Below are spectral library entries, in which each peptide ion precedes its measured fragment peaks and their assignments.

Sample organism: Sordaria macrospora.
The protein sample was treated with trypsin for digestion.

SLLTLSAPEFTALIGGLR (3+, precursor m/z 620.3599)
145.0975/3 [int(TA-28)] 157.1336/4 [int(AL-28)] 158.0924/2 [y1-17]
169.0969/1 [int(AP)] 173.0926/3 [int(TA)] 173.1285/51 [a2]
175.1187/14 [y1] 183.1129/3 [b2-18] 185.1291/1 [int(AL)]
187.1437/13 [int(LT-28)] 197.1283/5 [int(LT-18)] 199.1078/9 [int(PE-28)]
199.1808/5 201.1231/41 [b2] 215.1385/15 [int(LT)]
221.1297/1 227.1025/22 [int(PE)] 228.1337/3 [int(IGG)]
231.1120/3 254.1511/2 258.1689/1 [y5(2+)]
266.1489/1 269.1882/4 271.1773/3 [y2-17]
284.1603/8 [int(TLS-18)] 286.1757/2 [int(TAL)] 296.1977/2 [b3-18]
298.1393/2 [int(APE)] 302.1712/4 [int(TLS)] 310.2128/4
313.2247/2 314.2066/10 [b3] 320.1604/2 [int(FTA)]
328.1961/1 [y3-17] 337.1873/3 341.1817/4
345.2247/17 [y3] 355.1974/6 367.1592/2
374.1711/13 [int(PEF)] 379.2333/6 385.2191/7 [y4-17]
397.2440/19 [b4-18] 402.2454/100 [y4] 415.2548/14 [b4]
450.2687/2 454.2673/2 457.2083/14
465.2962/1 466.2662/1 468.2800/2
475.2176/6 [int(PEFT)] 486.2930/1 492.3174/1
510.3292/10 [b5-18] 514.2330/1 515.3296/88 [y5]
528.2455/5 528.3381/5 [b5] 537.3020/12
546.2543/6 [int(PEFTA)] 555.3114/5 578.3275/8 [y11-18(2+)]
579.3489/2 587.3342/8 [y11(2+)] 597.2672/4
597.3583/4 [b6-18] 615.2700/1 623.3660/2
628.4136/63 [y6] 631.3470/1 650.3891/11
659.3415/7 [int(PEFTAL)] 668.3006/4 668.4123/7
686.4186/1 699.4506/52 [y7] 712.3646/1
728.3630/2 772.4127/2 781.3804/1
799.3967/2 800.4978/48 [y8] 894.4918/5 [b9-18]
912.5031/2 [b9] 929.5547/6 [y9-18] 942.4840/1
947.5649/40 [y9] 1013.5228/2 1058.5989/3 [y10-18]
1059.5707/2 [b10] 1076.6072/15 [y10] 1142.6162/2 [b11-18]
1155.6498/9 [y11-18] 1173.6615/47 [y11] 1195.6194/2
1213.6400/2 [b12-18] 1231.6541/1 [b12] 1244.6875/4 [y12]
1331.7375/9 [y13]
ID confidence: confident, 99%

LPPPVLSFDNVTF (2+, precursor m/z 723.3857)
120.0769/37 126.0553/8 126.4460/3
126.4555/3 126.4701/5 126.4903/3
129.1019/3 151.6127/2 166.0860/62 [y1]
176.8941/2 183.1491/26 [a2] 195.1120/2 [int(PP)]
197.1293/2 [int(PV)] 201.1238/6 [int(LS)] 211.1439/23 [b2]
221.1281/11 230.0771/5 [int(DN)] 231.1140/2
249.1234/12 [y2-18] 267.1337/100 [y2] 287.9518/3
294.1807/5 [int(PPV)] 301.7967/20 301.8393/5
308.1952/6 [b3] 377.1473/3 [int(FDN)] 391.2351/20 [int(PPPV)]
407.2641/10 [int(PPVL)] 476.3239/3 [a5] 504.3161/25 [b5]
535.7807/3 577.2517/3 589.4067/4 [a6]
617.4028/23 [b6] 704.4280/5 [b7] 756.3899/7
853.4288/8 870.4359/15 941.5186/3
966.5300/34 [b9] 967.4839/6 969.4968/16
1026.5498/5 1052.5610/5 1063.5435/7 [b10-17]
1066.5409/12 1070.5536/3 1080.5710/86 [b10]
1151.6317/12 1179.6443/26 [b11] 1337.2371/4
ID confidence: confident, 99%

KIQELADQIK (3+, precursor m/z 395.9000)
84.0449/10 [immonium E-18] 84.0810/21 [immonium K-17] 86.0966/100 [immonium L/I]
87.0558/4 88.0395/7 [immonium D] 101.0709/10 [immonium Q]
101.1074/1 [a1] 102.0551/8 [immonium E] 110.0712/5
120.0809/18 126.4663/1 129.1022/20 [y1-18]
130.0864/8 [y1-17] 131.1180/2 133.0608/1
136.0758/3 147.1124/17 [y1] 157.1333/1
159.0760/2 [int(AD-28)] 175.1185/6 187.0706/3 [int(AD)]
195.1129/3 197.1280/4 198.1715/2
201.1230/2 212.1390/4 213.1236/3
217.0976/2 219.1487/3 224.1750/2 [b2-18]
233.1650/1 234.1236/7 240.1341/2
241.0816/3 242.1493/5 [int(IQ)] 242.1846/5 [b2]
244.0920/12 [int(DQ)] 257.1610/4 258.1079/15 [int(QE)]
258.1440/9 260.1971/8 [y2] 262.1165/1
271.1461/4 274.1872/3 276.1573/6
289.6836/2 315.1290/19 [int(ADQ)] 323.1712/2
325.2219/3 329.1571/4 341.1440/2
341.1849/1 352.2349/4 [b3-18] 353.2177/4 [b3-17]
354.1679/1 357.1790/1 [int(DQI)] 370.2452/13 [b3]
371.1906/5 [int(IQE)] 371.2373/6 377.2027/3
387.2097/3 387.2701/2 388.2539/5 [y3]
393.3220/3 397.7116/3 398.2002/4
428.2099/3 [int(LADQ)] 442.2374/7 453.2851/2
454.2693/9 464.2510/4 471.2910/3 [a4]
481.2779/10 [b4-18] 482.2594/6 [b4-17] 490.2512/2
499.2869/31 [b4] 503.2811/25 [y4] 513.3098/3
527.8066/2 531.3241/3 536.8125/7
541.3081/4 566.3706/4 574.3190/54 [y5]
583.3216/3 584.3819/1 594.3575/3 [b5-18]
595.3480/1 [b5-17] 611.3365/1 612.3687/6 [b5]
628.3368/2 645.3637/3 684.3627/5
687.4042/2 [y6] 696.4098/2 730.3868/3
777.3856/2 795.3883/1 811.4088/5
812.4324/2
ID confidence: confident, 99%